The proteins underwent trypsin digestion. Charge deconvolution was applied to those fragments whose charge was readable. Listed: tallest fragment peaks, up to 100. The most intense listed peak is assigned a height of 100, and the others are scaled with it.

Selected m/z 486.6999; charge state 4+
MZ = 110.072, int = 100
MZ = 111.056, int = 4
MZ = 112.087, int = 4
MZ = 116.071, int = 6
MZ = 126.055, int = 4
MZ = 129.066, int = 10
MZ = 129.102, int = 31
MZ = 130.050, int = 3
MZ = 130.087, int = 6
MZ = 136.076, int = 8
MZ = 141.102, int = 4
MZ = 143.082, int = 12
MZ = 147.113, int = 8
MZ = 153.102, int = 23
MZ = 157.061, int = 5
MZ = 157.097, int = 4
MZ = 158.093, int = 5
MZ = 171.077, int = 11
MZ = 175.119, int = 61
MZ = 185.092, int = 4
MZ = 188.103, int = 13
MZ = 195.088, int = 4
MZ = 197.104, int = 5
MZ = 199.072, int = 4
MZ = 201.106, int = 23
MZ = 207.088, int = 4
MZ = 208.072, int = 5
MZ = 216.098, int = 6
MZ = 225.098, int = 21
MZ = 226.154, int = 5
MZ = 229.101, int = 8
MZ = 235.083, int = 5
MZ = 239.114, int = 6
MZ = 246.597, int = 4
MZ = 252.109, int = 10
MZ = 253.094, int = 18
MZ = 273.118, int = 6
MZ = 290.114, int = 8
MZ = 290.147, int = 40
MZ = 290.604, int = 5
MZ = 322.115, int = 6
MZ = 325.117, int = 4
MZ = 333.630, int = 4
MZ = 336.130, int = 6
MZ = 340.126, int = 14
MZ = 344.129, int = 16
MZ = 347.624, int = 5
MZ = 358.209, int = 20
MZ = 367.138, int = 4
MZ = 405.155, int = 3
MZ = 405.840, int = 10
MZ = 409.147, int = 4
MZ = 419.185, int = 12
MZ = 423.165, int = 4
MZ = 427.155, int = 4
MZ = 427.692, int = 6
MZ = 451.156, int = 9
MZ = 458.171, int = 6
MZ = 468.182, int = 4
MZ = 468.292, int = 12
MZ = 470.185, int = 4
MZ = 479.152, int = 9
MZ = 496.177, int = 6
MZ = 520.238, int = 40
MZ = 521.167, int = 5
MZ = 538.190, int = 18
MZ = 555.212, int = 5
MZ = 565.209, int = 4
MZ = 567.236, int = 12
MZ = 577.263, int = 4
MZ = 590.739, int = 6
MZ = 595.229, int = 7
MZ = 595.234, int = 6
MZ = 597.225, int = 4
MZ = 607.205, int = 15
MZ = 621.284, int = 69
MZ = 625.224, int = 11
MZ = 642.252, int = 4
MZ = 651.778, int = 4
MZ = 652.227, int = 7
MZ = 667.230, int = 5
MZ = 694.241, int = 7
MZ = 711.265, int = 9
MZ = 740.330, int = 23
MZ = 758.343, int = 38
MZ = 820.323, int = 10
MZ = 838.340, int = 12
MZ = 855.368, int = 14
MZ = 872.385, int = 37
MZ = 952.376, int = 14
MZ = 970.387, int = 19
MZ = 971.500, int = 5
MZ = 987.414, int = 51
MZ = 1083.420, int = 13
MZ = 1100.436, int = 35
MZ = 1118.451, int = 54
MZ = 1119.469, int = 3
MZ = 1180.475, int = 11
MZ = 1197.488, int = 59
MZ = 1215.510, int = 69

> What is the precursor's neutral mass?
Take the m/z, subtract 1.00728, multiply what remains by 4, and you get 1942.770 Da.

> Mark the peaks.
y1 +R 175.12, y2 +D 290.15, y3 +E 419.19, y4 +T 520.24, y5 +T 621.28, y6 +H 758.34, y7 +N 872.39, y8 +D 987.41, y9 +M 1118.45, y10 +P 1215.51, y10^3 405.84, y11^2 +S 651.78, b2 +NT 216.10, b5 +SHD 555.21, b6 +S 642.25, y1-NH3 158.09, y2-NH3 273.12, y4-NH3^2 252.11, y6-H2O 740.33, y7-NH3 855.37, y7-H2O^2 427.69, y8-NH3 970.39, y9-H2O 1100.44, y10-H2O 1197.49, b2-NH3 199.07, b4-NH3 423.17, b5-NH3 538.19, b6-NH3 625.22, b7-H2O 711.27, b8-NH3^2 405.16, b9-H2O^2 470.19, a2 188.10, int SP-CO 157.10, int SP 185.09, int SH-CO 197.10, int PM-CO 201.11, int SH-H2O 207.09, int SH 225.10, int PM 229.10, int HT 239.11, int HD 253.09, int SHD-H2O 322.12, int SHD 340.13, int PMD 344.13, int DNH 367.14, int SHDS 427.16, int PMDN 458.17, int DNHT 468.18, int PMDNH 595.23, imm H 110.07, imm R-NH3 112.09

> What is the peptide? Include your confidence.
1. NTSHDSSPMDNHTTEDR 99%

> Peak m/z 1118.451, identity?
It is y9 at m/z 1118.451: the last 9 residues (MDNHTTEDR), charge 1+.

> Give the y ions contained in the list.
y1, y2, y3, y4, y5, y6, y7, y8, y9, y10 and y11.

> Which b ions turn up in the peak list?
b2, b5 and b6.

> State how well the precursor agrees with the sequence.
A theoretical m/z of 486.7001 puts the error at -0.3 ppm.